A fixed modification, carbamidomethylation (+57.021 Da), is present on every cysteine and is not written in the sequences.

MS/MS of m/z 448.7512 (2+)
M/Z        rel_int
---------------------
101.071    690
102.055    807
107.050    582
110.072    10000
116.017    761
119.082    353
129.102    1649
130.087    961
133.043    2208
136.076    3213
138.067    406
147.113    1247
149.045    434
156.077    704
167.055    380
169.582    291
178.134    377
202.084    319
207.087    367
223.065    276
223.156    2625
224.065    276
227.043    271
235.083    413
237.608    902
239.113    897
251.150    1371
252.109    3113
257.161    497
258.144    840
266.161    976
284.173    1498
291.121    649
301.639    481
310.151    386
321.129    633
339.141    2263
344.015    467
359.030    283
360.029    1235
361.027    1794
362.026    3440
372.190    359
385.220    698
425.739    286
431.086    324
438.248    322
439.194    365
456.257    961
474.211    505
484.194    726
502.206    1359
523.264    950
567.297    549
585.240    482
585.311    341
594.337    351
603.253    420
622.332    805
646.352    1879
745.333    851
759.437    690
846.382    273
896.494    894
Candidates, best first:
  HIGSQVQK (0.99)
PTMs: none | Calculated monoisotopic mass: 895.4876 Da | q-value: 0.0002 | Order not shown by the fragments: G3-Q5
Interpreted peaks: 101.071 (Imm-Q), 110.072 (Imm-H), 129.102 (y1-H2O), 130.087 (y1-NH3), 147.113 (y1), 223.156 (a2), 251.150 (b2), 257.161 (y2-H2O), 258.144 (y2-NH3), 372.190 (int. GSQV), 523.264 (b5), 594.337 (a6), 622.332 (b6), 646.352 (y6), 759.437 (y7), 896.494 (precursor)

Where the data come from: Proteins were subjected to digestion with trypsin. Mass spectrometer: Orbitrap Fusion. Multiply charged fragments may be listed at their singly charged m/z, since the data were charge-deconvoluted.